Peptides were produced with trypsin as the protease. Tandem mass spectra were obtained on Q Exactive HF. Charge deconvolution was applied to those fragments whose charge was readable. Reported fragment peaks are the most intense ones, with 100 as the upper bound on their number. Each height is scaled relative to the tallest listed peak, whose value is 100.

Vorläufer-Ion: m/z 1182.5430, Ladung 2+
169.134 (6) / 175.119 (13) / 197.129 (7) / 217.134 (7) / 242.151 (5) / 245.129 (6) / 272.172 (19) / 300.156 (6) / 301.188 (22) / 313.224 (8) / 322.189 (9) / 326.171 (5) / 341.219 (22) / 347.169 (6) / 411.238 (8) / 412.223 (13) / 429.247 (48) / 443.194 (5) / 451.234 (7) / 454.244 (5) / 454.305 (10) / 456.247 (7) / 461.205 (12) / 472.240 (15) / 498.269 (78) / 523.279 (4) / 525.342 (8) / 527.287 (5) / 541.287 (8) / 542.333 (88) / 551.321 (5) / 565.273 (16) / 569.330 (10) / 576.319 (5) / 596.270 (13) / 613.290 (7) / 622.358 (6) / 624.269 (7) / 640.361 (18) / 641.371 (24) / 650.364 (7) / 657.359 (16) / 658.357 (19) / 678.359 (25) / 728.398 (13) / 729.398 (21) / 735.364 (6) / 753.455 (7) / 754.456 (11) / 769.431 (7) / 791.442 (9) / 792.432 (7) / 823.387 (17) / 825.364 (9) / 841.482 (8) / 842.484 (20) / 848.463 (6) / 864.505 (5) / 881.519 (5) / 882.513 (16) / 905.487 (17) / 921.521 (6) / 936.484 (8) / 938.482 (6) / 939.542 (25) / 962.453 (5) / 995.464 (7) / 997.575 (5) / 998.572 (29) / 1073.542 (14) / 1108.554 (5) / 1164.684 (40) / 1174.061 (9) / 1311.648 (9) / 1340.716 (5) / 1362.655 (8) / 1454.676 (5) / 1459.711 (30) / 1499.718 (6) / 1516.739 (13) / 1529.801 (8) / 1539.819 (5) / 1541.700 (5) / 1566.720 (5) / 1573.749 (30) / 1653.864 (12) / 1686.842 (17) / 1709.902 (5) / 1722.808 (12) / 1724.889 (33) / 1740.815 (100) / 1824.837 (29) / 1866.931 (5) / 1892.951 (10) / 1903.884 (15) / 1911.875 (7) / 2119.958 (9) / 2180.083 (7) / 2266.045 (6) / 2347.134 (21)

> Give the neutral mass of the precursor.
Using (m/z − 1.00728) × 2, the mass is 2363.071 Da.

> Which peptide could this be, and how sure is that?
1. PFSEYPGSGMHTHLSLFEGDR, 99%

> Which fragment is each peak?
175.119	y1
347.169	y3
936.484	y8
1073.542	y9
1311.648	y11
1499.718	y13
1740.815	y16
1903.884	y17
2119.958	y19
245.129	b2
461.205	b4
624.269	b5
1541.700	b14
1722.808	y16-H2O
443.194	b4-H2O
217.134	a2
596.270	a5

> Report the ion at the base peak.
The signal at m/z 1740.815 is annotated y16: the last 16 residues (PGSGMHTHLSLFEGDR), charge 1+.

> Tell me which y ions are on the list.
y1, y3, y8, y9, y11, y13, y16, y17 and y19.

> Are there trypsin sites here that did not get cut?
None present.

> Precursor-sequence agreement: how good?
The m/z calculates to 1182.5393, so the error is +3.1 ppm.